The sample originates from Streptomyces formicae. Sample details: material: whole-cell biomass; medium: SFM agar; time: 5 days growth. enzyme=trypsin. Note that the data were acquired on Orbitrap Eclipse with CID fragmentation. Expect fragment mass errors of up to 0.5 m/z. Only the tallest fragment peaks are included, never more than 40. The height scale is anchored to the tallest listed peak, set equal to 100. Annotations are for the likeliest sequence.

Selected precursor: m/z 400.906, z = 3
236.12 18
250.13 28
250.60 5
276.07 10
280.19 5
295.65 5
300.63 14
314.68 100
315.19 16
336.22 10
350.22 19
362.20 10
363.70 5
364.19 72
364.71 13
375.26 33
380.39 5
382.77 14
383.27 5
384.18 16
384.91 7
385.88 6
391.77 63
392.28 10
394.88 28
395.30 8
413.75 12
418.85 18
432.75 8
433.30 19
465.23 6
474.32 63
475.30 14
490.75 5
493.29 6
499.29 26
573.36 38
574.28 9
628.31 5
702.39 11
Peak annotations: 276.07 (y2), 375.26 (y3), 474.32 (y4), 573.36 (y5), 702.39 (y6), 362.20 (b1), 499.29 (b2), 250.13 (b2^2), 628.31 (b3), 314.68 (b3^2), 364.19 (b4^2), 413.75 (b5^2), 394.88 (precursor-18^3), 475.30 (y4 M+1), 574.28 (y5 M+1)
Best match: (tmtpro)-GHEVVVTR
ID confidence: near certain
Elemental formula: C46[13C]7H90N14[15N]2O15 | Calculated mass: 1199.6947 Da | Share of listed intensity explained: 60% | Bonds covered: 6 of 7 | Protein's organism: Streptomyces formicae